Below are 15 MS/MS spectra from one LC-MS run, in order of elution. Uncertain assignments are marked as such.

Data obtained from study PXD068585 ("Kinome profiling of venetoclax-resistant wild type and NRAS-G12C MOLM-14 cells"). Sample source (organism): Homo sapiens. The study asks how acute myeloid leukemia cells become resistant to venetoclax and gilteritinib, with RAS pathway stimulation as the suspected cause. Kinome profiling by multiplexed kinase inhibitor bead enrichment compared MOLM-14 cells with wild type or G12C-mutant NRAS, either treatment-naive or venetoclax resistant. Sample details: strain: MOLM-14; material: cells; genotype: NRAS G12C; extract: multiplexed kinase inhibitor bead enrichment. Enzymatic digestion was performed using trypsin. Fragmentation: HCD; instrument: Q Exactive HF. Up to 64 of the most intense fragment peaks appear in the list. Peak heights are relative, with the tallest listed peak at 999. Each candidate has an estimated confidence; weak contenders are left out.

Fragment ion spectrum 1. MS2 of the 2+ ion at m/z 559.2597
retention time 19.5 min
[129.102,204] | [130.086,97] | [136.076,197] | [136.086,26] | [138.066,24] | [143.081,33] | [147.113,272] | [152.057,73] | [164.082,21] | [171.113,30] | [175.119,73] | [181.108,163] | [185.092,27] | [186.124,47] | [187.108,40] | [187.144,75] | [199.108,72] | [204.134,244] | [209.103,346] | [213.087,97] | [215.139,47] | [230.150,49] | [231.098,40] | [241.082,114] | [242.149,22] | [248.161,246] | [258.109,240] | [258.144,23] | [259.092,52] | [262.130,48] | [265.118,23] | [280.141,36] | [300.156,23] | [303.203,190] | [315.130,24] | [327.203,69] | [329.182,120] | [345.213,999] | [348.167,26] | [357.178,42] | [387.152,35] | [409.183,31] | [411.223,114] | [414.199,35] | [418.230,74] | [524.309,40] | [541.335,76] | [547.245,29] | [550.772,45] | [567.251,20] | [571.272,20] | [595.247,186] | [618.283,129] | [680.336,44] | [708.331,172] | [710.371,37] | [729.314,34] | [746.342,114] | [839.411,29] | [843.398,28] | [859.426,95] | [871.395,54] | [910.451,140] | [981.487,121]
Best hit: (+42.01)-SEIQAEQDR
Match confidence: possible, 40%
Other contenders: none
Annotation:
y5	618.283
y6	746.342
b2-H2O	241.082
y7	859.426
y1	175.119
b2	259.092
a2	231.098
y6-NH3	729.314
y4	547.245
y4-H2O²⁺	265.118
b5	571.272

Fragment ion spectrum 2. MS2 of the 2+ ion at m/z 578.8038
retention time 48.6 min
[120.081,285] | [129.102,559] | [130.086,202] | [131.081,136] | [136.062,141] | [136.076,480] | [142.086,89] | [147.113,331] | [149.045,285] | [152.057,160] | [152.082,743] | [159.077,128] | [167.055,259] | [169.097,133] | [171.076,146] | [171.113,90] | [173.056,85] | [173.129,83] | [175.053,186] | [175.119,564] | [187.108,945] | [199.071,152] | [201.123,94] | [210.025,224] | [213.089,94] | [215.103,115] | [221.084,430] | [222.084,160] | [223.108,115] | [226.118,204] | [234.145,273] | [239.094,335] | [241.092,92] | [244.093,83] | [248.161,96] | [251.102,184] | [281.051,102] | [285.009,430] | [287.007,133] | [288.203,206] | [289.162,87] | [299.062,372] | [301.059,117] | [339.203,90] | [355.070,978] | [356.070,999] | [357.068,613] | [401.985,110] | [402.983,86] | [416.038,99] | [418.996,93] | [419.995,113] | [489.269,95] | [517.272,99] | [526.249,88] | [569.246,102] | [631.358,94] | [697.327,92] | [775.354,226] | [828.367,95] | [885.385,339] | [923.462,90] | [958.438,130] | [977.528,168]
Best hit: (+42.01)-HPQLLYESK
Match confidence: possible, 45%
Other contenders: none
Annotation:
a1	152.082
y1-H2O	129.102
imm. Y	136.076
y1	147.113
y2	234.145
y1-NH3	130.086
y8	977.528
y8²⁺	489.269
b5	631.358
b7	923.462
y4	526.249

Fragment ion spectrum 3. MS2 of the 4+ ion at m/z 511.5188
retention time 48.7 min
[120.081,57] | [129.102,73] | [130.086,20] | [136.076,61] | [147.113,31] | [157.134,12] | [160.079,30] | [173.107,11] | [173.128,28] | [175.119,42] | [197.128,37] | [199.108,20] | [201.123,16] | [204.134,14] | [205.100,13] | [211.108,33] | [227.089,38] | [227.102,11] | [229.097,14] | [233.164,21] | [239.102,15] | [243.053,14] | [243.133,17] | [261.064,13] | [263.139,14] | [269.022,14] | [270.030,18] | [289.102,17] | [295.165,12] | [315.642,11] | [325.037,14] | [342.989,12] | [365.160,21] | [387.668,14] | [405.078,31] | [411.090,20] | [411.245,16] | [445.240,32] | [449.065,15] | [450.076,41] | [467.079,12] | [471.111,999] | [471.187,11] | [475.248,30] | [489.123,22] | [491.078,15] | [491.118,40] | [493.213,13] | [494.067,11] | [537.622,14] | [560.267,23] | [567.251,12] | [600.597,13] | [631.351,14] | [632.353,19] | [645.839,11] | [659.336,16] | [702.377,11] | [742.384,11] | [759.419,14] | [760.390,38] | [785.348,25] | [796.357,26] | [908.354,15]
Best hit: MTTVHAITATQKTVDGPSGK
Match confidence: probable, 90%
Other contenders: none
Error: -0.3 ppm; Protein's organism: Homo sapiens
Annotation:
y1-H2O	129.102
y8	760.390
y5	445.240
y1	147.113
y6	560.267
y1-NH3	130.086
y7	659.336
y2	204.134
y16³⁺	537.622
a2	205.100

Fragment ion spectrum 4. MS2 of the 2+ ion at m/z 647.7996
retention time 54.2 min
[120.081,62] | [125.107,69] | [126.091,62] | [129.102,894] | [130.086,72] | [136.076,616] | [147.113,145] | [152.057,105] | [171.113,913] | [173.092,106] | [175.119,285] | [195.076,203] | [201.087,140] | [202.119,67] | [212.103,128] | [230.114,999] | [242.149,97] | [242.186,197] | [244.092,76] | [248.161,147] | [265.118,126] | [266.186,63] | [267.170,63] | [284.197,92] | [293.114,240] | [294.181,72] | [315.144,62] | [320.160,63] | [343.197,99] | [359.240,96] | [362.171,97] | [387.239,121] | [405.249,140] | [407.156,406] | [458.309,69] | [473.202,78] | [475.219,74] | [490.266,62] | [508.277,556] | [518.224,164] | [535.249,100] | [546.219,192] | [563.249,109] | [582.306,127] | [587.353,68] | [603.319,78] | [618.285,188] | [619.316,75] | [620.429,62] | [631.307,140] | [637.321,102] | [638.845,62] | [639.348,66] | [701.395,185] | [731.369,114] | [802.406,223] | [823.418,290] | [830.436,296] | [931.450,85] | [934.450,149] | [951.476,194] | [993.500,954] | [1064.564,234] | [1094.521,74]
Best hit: AEYEALAEQN(+0.98)R
Match confidence: possible, 50%
Other contenders: AEYEALAEQ(+0.98)NR [possible, 40%]
Annotation under the best match:
imm. Y	136.076
y1	175.119
y7	802.406
b5-H2O	546.219
y5	618.285
b2	201.087
y6	731.369
a2	173.092
y8	931.450
y9	1094.521

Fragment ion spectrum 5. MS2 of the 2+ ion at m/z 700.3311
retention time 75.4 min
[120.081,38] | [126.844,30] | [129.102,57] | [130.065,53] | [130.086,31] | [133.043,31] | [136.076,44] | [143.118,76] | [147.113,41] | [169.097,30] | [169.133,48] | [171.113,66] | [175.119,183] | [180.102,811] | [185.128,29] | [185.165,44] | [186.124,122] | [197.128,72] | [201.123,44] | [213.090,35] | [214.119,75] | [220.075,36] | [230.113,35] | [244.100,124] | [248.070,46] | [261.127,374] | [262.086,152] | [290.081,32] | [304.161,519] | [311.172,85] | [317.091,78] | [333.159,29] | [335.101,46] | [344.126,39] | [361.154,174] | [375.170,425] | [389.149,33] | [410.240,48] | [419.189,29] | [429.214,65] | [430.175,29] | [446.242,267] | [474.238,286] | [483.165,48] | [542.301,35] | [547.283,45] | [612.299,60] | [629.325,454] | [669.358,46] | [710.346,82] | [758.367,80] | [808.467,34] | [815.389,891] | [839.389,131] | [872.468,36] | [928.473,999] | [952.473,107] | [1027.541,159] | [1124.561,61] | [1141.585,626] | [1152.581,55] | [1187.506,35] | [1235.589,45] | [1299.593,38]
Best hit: C(+57.02)SSLLEYTPSSR
Match confidence: probable, 90%
Other contenders: none
Error: +1.9 ppm; Protein's organism: Homo sapiens
Annotation:
y1	175.119
y7	839.389
y8	952.473
y6	710.346
b3-H2O	317.091
y4-NH3	429.214
y10	1152.581
b2	248.070
b3	335.101
y5	547.283
imm. Y	136.076
a2	220.075
a1	133.043
b4-H2O	430.175

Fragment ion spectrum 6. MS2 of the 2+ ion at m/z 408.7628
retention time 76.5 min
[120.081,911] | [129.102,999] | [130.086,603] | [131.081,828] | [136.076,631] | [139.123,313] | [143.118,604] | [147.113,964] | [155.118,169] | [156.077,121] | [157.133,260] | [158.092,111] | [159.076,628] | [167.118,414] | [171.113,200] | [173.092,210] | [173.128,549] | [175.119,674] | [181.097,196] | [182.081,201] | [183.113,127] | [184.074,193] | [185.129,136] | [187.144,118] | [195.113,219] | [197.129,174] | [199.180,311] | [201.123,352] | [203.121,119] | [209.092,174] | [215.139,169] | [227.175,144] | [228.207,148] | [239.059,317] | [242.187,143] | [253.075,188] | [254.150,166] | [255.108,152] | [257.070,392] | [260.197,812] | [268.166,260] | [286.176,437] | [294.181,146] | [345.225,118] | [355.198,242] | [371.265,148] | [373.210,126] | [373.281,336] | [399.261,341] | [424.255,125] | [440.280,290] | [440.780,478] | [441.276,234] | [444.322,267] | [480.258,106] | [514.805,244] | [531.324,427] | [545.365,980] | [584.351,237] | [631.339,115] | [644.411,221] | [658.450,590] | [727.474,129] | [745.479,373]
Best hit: ASLTAILK
Match confidence: confident, 99%
Other contenders: none
Error: -0.7 ppm; Protein's organism: Homo sapiens
Annotation:
y1-H2O	129.102
y5	545.365
y1	147.113
a2	131.081
y2	260.197
b2	159.076
y1-NH3	130.086
y6	658.450
LTA internal	286.176
y7	745.479
LTAI internal	399.261
y3	373.281
y4	444.322
LTA-H2O internal	268.166
b4-H2O	355.198
b3-H2O	254.150
y2-H2O	242.187
y7-H2O	727.474
b4	373.210

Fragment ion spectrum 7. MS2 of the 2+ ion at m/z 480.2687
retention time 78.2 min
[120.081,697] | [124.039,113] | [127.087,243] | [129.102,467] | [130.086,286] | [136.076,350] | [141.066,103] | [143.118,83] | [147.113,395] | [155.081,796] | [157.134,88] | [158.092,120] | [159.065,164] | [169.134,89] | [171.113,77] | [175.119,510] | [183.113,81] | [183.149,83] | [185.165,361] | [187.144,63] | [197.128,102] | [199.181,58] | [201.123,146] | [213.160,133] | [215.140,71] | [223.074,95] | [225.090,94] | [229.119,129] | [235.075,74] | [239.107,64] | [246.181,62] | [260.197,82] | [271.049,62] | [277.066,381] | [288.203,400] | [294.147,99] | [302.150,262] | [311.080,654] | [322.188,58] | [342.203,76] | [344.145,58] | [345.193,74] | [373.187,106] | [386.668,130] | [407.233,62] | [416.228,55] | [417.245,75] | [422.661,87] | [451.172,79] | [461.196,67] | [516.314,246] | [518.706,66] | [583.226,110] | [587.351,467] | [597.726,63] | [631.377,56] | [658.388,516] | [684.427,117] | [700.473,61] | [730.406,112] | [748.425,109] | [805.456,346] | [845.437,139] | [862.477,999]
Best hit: PGFAAVELR
Match confidence: confident, 99%
Other contenders: none
Error: -0.8 ppm; Protein's organism: Homo sapiens
Annotation:
y8	862.477
b2	155.081
imm. F	120.081
y6	658.388
y1	175.119
y5	587.351
y2	288.203
y7	805.456
b3	302.150
y4	516.314
a2	127.087
VE-CO internal	201.123
VE internal	229.119
y1-NH3	158.092
b4	373.187
AV-CO internal	143.118
AV internal	171.113
VEL internal	342.203
y3	417.245
a4	345.193

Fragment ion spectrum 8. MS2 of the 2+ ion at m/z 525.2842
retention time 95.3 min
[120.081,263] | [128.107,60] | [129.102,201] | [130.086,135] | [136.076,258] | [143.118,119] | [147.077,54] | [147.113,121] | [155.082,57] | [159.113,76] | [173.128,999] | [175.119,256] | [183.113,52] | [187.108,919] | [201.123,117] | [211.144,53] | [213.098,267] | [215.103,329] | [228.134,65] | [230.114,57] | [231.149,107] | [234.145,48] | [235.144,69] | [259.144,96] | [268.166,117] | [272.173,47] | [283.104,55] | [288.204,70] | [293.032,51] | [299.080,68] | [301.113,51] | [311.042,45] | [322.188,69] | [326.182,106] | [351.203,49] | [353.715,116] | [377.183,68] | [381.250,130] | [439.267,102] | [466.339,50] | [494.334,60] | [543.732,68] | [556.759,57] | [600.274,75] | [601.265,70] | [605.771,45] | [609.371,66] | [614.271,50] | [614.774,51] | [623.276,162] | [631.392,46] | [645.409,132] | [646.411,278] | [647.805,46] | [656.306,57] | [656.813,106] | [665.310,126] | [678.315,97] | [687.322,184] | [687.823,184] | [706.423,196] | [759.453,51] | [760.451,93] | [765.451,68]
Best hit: DVEPGILLHG
Match confidence: confident, 99%
Other contenders: none
Error: -1.4 ppm; Protein's organism: Homo sapiens
Annotation:
a2	187.108
b2	215.103
y2	213.098
y7	706.423
PGIL internal	381.250
PGI internal	268.166
y7²⁺	353.715
y3	326.182
y4	439.267
y6	609.371
PGILL internal	494.334
PGILLH internal	631.392

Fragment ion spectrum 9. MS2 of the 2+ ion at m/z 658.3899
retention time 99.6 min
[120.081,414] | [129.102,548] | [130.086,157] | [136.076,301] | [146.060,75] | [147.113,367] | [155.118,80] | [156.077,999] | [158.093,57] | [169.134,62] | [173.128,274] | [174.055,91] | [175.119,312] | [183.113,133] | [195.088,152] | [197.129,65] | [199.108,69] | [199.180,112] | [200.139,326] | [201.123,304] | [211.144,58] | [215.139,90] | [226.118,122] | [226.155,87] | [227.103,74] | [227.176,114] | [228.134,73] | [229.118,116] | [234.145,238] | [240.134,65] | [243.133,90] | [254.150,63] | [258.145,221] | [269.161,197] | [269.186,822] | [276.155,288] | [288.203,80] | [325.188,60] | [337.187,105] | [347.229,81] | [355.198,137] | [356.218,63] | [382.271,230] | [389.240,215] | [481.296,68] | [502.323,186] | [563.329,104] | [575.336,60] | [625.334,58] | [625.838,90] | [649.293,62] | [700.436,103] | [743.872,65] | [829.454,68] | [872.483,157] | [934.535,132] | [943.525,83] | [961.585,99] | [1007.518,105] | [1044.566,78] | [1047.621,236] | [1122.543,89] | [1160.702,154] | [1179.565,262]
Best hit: KPEPQVLAALLH
Match confidence: likely, 75%
Other contenders: none
Annotation:
y1	156.077
b10	1047.621
y2	269.161
b11	1160.702
b3	355.198
b9	934.535
b3-H2O	337.187
y9	961.585
b2	226.155
y9²⁺	481.296
PQV internal	325.188

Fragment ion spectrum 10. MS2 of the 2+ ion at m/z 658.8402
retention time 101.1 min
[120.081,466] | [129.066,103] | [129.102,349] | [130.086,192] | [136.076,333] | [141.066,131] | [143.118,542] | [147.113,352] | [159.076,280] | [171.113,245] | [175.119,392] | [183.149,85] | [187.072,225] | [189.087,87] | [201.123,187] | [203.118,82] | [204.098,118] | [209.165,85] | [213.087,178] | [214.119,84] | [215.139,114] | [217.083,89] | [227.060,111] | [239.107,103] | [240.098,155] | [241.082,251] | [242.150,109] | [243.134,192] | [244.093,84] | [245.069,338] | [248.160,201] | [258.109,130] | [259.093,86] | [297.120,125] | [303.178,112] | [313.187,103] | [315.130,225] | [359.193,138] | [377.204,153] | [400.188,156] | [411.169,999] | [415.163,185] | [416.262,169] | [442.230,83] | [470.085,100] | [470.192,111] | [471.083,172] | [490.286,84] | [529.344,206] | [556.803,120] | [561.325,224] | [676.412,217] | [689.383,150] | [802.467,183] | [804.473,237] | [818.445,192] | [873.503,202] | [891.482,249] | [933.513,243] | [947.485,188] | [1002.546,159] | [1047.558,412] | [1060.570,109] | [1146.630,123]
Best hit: N(+0.98)AQEALQAIETK
Match confidence: confident, 98%
Other contenders: none
Error: +2.9 ppm; Protein's organism: Homo sapiens
Annotation:
y1	147.113
y1-H2O	129.102
a2	159.076
b3	315.130
b2	187.072
y5	561.325
y8	873.503
y2	248.160
y1-NH3	130.086
y7	802.467
y9	1002.546
y3	377.204
y6	689.383
y3-H2O	359.193
b3-H2O	297.120
y10-H2O²⁺	556.803
ALQ internal	313.187
y4	490.286
QEAL internal	442.230

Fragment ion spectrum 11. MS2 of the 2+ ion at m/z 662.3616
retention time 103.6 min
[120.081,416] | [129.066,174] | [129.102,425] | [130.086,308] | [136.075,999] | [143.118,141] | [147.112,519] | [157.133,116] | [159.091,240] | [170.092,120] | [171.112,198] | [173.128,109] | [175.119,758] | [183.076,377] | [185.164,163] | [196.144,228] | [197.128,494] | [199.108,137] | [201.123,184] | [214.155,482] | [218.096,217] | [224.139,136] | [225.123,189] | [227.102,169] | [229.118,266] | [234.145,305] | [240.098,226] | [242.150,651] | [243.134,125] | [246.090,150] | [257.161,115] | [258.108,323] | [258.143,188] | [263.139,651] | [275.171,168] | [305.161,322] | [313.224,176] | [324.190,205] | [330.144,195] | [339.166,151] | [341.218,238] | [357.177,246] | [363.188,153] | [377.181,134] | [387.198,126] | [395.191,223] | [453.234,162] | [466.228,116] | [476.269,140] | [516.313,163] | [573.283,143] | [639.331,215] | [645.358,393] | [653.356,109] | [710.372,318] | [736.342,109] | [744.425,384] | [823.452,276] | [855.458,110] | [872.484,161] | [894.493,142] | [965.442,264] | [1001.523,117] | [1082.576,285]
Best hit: QLSTALAYLESK
Match confidence: confident, 99%
Other contenders: none
Error: +0.4 ppm; Protein's organism: Homo sapiens
Annotation:
imm. Y	136.075
b2	242.150
y1	147.112
a2	214.155
y1-H2O	129.102
y6	710.372
y1-NH3	130.086
y2	234.145
y10	1082.576
y7	823.452
y5	639.331
b2-NH3	225.123
y3	363.188
y8	894.493
y4	476.269
b2-H2O	224.139
parent-H2O²⁺	653.356

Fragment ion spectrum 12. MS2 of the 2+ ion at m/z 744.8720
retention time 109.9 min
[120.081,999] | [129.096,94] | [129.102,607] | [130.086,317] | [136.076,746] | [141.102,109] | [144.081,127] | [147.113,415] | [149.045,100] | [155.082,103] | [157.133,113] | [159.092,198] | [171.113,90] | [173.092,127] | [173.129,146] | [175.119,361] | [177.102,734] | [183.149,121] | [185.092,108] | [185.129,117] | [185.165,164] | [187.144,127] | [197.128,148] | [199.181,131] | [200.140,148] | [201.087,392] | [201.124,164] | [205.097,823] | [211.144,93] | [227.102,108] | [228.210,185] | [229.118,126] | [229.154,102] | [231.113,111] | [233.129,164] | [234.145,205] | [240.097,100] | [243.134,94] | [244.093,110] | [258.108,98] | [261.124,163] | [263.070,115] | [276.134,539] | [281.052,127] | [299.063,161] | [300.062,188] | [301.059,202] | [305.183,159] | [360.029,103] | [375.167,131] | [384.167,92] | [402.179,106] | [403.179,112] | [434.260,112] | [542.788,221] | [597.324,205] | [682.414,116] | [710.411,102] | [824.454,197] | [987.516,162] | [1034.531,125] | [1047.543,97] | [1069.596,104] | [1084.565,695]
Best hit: GFAEPYNLYSSLK
Match confidence: confident, 99%
Other contenders: none
Error: -0.1 ppm
Annotation:
imm. F	120.081
b2	205.097
imm. Y	136.076
a2	177.102
y9	1084.565
y1-H2O	129.102
b3	276.134
y1	147.113
AE internal	201.087
y1-NH3	130.086
y9²⁺	542.788
y5	597.324
y7	824.454
SL internal	201.124
PY-CO internal	233.129
PY internal	261.124
y8	987.516
SL-CO internal	173.129
PYN internal	375.167
AE-CO internal	173.092
y4	434.260
EP internal	227.102
y6	710.411

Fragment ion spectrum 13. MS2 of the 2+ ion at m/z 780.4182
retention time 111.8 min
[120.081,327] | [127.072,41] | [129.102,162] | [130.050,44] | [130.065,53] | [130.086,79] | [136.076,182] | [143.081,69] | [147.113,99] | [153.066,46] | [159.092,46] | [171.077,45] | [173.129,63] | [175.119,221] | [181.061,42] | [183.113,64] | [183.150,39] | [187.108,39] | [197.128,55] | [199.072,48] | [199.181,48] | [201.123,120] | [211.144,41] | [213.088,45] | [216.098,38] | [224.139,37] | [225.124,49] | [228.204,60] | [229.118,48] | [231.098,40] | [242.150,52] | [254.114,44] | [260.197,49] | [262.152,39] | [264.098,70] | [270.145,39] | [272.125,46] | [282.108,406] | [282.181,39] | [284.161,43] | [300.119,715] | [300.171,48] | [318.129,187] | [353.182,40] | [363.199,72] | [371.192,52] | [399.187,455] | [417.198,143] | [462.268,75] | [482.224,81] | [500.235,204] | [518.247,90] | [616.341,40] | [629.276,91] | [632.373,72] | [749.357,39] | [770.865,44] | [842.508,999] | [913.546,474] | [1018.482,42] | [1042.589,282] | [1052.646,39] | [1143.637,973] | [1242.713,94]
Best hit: (+42.01)-SSTVTEAPIAVVTSR
Match confidence: probable, 90%
Other contenders: none
Error: +1.0 ppm; Protein's organism: Homo sapiens
Annotation:
y8	842.508
y11	1143.637
b3-H2O	300.119
y9	913.546
b4-H2O	399.187
y10	1042.589
y1	175.119
b5-H2O	500.235
b3	318.129
b4	417.198
TV internal	201.123
y12	1242.713
b6-H2O	629.276
b5	518.247
y4	462.268
y3	363.199
y6	632.373
TV-H2O internal	183.113
TV-CO internal	173.129
b2-H2O	199.072
TE-H2O internal	213.088
b1	130.050
PI internal	211.144
TE internal	231.098
PI-CO internal	183.150
y2	262.152
API internal	282.181

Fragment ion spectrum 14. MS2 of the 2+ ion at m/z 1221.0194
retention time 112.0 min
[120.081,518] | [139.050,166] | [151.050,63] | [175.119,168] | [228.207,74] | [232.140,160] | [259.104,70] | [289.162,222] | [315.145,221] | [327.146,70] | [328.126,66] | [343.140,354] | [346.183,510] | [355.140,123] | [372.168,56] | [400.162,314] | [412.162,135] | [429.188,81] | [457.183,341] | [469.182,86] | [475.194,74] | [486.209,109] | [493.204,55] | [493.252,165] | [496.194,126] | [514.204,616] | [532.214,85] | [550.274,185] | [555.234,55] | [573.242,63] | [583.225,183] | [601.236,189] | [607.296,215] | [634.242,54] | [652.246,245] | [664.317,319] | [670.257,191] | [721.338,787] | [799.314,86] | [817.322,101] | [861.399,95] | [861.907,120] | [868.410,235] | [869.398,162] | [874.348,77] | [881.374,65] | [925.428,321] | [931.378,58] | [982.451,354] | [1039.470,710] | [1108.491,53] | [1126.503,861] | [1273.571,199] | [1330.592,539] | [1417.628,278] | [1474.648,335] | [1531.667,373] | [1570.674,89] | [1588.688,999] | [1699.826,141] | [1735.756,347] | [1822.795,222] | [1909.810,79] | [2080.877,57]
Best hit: unknown

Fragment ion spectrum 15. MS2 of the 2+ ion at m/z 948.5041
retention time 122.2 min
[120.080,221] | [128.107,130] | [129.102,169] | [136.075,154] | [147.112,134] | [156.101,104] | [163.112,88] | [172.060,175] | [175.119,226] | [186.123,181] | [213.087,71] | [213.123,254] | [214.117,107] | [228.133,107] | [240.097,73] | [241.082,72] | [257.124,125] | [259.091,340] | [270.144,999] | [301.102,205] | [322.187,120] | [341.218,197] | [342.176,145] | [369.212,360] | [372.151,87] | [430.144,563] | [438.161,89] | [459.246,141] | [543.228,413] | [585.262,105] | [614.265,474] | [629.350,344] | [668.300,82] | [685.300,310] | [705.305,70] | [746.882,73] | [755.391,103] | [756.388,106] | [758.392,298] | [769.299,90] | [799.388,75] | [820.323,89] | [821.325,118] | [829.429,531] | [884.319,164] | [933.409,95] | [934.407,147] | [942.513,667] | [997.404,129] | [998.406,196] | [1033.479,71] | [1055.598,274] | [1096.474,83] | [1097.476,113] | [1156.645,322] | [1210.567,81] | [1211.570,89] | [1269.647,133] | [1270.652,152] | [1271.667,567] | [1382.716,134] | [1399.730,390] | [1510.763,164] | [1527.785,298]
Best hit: (+42.01)-IGGVQQDTILAEGLHFR
Match confidence: probable, 90%
Other contenders: none
Error: +1.9 ppm; Protein's organism: Homo sapiens
Annotation:
b3	270.144
y8	942.513
y11	1271.667
y7	829.429
y12	1399.730
b4	369.212
y5	629.350
y10	1156.645
y6	758.392
y13	1527.785
y9	1055.598
b2	213.123
y1	175.119
imm. F	120.080
a4	341.218
y13-NH3	1510.763
GGVQ internal	342.176
y3	459.246
a1	128.107
QQ internal	257.124
y2	322.187
GGV internal	214.117
VQ internal	228.133
b1	156.101
y13-H2O²⁺	755.391
QQD internal	372.151